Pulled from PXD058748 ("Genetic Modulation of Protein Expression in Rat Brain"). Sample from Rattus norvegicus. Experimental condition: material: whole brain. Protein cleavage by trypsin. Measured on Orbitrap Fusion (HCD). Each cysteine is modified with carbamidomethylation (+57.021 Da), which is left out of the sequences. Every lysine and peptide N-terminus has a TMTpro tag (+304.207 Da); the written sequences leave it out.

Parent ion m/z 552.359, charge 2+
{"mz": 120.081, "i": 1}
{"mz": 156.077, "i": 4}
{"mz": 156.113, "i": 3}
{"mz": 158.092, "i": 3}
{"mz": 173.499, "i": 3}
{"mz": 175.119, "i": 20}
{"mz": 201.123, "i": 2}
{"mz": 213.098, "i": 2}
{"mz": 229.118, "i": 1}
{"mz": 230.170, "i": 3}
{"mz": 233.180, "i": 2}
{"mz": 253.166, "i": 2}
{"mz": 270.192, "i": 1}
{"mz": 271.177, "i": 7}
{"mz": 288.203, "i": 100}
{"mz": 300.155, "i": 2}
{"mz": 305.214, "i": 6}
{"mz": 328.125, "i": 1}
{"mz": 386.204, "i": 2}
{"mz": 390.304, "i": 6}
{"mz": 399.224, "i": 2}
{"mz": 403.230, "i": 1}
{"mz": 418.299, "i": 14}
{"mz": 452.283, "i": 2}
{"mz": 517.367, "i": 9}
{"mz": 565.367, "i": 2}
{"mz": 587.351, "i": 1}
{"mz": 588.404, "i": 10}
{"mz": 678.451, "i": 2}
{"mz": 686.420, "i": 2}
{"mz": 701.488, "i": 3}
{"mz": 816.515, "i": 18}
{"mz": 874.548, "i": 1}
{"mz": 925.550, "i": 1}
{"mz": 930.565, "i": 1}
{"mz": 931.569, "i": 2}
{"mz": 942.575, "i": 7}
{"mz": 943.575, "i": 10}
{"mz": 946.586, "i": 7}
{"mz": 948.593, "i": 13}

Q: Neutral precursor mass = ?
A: Neutral mass: 1102.703 Da; formula: (m/z − 1.00728) × 2.

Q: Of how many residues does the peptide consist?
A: Length: 7 residues.

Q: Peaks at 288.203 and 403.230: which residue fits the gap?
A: The residue mass of aspartate (D) is 115.027, which matches the gap of 115.027.

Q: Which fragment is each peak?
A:
y1 +R: 175.119
y2 +L: 288.203
y3 +D: 403.230
y5 +AL: 587.351
y6 +V: 686.420
b1 +I: 418.299
b2 +V: 517.367
b3 +A: 588.404
b4 +L: 701.488
b5 +D: 816.515
y1-NH3: 158.092
y2-H2O: 270.192
y2-NH3: 271.177
y3-NH3: 386.204
a1: 390.304
int(LD-CO): 201.123
int(LD): 229.118
int(ALD): 300.155
int(VALD): 399.224
tag ion: 305.214

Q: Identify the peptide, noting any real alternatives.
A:
#1 IVALDLR - 98%

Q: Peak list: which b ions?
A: b1, b2, b3, b4 and b5.